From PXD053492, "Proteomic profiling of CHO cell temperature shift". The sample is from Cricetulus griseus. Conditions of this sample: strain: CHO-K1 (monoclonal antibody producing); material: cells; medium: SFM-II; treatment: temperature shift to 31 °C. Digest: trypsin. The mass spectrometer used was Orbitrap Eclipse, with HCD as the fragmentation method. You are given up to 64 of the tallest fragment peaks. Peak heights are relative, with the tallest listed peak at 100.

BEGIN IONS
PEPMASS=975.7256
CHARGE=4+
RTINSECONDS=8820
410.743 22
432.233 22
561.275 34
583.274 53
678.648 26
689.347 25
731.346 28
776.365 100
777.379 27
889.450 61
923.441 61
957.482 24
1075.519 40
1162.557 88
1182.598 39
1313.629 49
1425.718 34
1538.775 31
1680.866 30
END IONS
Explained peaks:
432.23,y3
561.28,y4
689.35,y5
776.37,y6
889.45,y7
1075.52,y8
1162.56,y9
923.44,y15++
583.27,b6
1425.72,b13
1538.78,b14
What it could be: {"GGEEPLPEGLFWLLVTGQMPTEEQVSWLSQEWAR": "90%"}
PTMs: none; Theoretical neutral mass: 3898.8876 Da; Precursor error: -3.7 ppm; Intensity explained: 69%; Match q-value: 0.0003; Source protein: Citrate synthase (Cs, A0A9J7F5P3); Residues whose order the peaks leave open: G1-L6, P7-L13, V15-M19, P20-V25, W32-R34